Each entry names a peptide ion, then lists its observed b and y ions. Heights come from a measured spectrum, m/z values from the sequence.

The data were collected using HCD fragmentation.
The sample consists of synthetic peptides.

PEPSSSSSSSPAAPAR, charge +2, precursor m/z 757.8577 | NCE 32
175.119 4 y1,
227.103 32 b2,
324.155 2 b3,
343.209 21 y3,
411.187 2 b4,
414.246 6 y4,
485.283 2 y5,
498.219 1 b5,
582.336 33 y6,
585.251 1 b6,
596.284 1 y13^2,
644.810 100 y14^2,
669.368 15 y7,
709.331 2 y15^2,
756.400 19 y8,
843.432 23 y9,
930.464 24 y10,
1017.496 22 y11,
1104.528 27 y12,
1172.507 1 b13,
1191.560 20 y13,
1288.613 56 y14,
1417.655 2 y15

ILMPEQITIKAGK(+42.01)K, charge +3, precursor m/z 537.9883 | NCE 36
147.113 12 y1,
159.113 25 y2^2,
227.175 82 b2,
317.218 5 y2,
374.240 15 y3,
445.277 32 y4,
514.827 10 y9^2,
573.372 33 y5,
579.348 19 y10^2,
627.874 100 y11^2,
686.456 23 y6,
693.395 22 y12^2,
787.504 82 y7,
900.588 43 y8,
1028.646 29 y9,
1157.689 20 y10,
1254.742 10 y11

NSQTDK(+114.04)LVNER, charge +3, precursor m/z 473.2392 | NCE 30
175.119 15 y1,
202.082 10 b2,
259.140 3 y4^2,
304.162 8 y2,
330.141 5 b3,
418.204 91 y3,
431.188 2 b4,
436.751 8 y6^2,
494.265 4 y7^2,
517.273 100 y4,
544.788 9 y8^2,
546.215 3 b5,
630.357 51 y5,
652.334 5 y10^2,
788.353 4 b6,
872.495 7 y6,
901.437 3 b7,
987.522 5 y7,
1088.569 6 y8

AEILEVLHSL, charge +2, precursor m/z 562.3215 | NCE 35
110.071 19 H immonium,
132.102 2 y1,
201.087 100 b2,
219.134 6 y2,
314.171 35 b3,
356.193 65 y3,
427.255 2 b4,
469.277 21 y4,
556.298 2 b5,
568.345 21 y5,
655.366 2 b6,
697.388 48 y6,
810.472 47 y7,
923.556 19 y8,
1052.599 1 y9

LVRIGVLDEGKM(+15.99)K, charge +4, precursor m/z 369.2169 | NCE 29
147.113 5 y1,
185.134 4 b3^2,
213.160 5 b2,
240.136 17 y4^2,
270.187 4 b5^2,
279.478 1 y7^3,
294.148 16 y2,
304.657 15 y5^2,
319.721 4 b6^2,
362.171 21 y6^2,
369.261 15 b3,
418.713 29 y7^2,
421.236 30 y11^3,
422.243 4 y3,
454.259 100 y12^3,
468.247 3 y8^2,
479.265 26 y4,
482.345 1 b4,
496.758 5 y9^2,
498.298 1 b9^2,
539.366 24 b5,
608.307 17 y5,
638.435 23 b6,
723.334 32 y6,
751.519 1 b7,
836.418 5 y7,
866.546 1 b8